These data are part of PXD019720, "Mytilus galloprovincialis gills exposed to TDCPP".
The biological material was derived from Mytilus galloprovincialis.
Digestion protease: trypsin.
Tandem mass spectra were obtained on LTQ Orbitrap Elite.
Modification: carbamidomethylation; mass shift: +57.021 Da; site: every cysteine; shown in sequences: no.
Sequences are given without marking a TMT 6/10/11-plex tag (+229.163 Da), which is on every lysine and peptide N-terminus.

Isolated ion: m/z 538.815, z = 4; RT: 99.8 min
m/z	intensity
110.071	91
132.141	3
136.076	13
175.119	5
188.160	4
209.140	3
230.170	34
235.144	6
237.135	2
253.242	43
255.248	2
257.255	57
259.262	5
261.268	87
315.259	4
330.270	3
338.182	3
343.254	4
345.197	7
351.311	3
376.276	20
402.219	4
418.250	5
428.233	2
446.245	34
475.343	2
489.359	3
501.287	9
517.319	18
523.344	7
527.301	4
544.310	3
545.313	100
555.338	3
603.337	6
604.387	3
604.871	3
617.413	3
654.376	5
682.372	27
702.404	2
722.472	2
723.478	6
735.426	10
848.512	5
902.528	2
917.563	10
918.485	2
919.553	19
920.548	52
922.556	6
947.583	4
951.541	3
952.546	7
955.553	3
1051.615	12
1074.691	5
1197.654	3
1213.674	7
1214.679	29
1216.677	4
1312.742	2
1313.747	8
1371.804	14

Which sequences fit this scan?
DTVHVYVNDKFK
Match confidence: confident

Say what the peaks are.
m/z 545.313: b3
m/z 110.071: imm. H
m/z 230.170: intact tag
m/z 446.245: b2
m/z 682.372: b4
m/z 376.276: y1
m/z 517.319: a3
m/z 1371.804: y7
m/z 136.076: imm. Y
m/z 523.344: y2
m/z 345.197: b1
m/z 418.250: a2
m/z 654.376: a4
m/z 527.301: b3-H2O
m/z 338.182: internal-TVH
m/z 555.338: y5²⁺
m/z 209.140: internal-VH-CO
m/z 604.871: y6²⁺
m/z 428.233: b2-H2O
m/z 237.135: internal-VH